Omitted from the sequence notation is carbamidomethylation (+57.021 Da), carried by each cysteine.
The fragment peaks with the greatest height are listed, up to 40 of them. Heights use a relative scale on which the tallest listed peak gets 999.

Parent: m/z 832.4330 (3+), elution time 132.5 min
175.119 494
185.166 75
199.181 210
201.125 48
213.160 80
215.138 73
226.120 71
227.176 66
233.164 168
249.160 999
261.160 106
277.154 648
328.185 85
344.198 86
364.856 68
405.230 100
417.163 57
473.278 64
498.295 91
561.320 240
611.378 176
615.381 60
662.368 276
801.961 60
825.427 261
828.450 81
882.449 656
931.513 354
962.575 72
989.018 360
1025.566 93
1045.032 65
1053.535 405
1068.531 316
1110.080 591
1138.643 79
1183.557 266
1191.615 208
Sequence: IYIEDGSDIERELYLALLVDR [fairly confident]
Molecular formula: C112H179N27O37
Calculated monoisotopic mass: 2494.2955 Da
Mass error: -7.3 ppm
Intensity explained: 59%
Cleavages seen: 9 of 20
Protein: Succinate--CoA ligase [ADP-forming] subunit beta (sucC, A1AZH7)
Protein positions: 106-126
Species: Paracoccus denitrificans
Measured neutral mass: 2494.277 Da
Order not fixed by the main ion series: G6-D8, I9-L13, Y14-A16, L17-D20
Identified fragments:
  175.119 y1
  185.166 int(LV-CO)
  199.181 int(LL-CO)
  213.160 int(LV)
  227.176 int(LL)
  249.160 a2
  277.154 b2
  328.185 int(LVD)
  473.278 y8-NH3^2
  615.381 y5
  801.961 y13^2
  931.513 y16^2
  962.575 y8
  989.018 y17^2
  1053.535 y18^2
  1110.080 y19^2
  1191.615 y20^2

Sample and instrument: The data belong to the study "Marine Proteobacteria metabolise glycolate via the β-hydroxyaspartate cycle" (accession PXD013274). The sample originates from Paracoccus denitrificans PD1222. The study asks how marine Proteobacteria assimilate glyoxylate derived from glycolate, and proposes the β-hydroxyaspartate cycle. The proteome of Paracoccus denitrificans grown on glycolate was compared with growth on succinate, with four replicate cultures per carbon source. Sample conditions: strain: PD1222; material: cells; time: mid-exponential phase; extract: SDS lysate, tryptic peptides (SP3). Digestion protease: trypsin. Instrument = Q Exactive.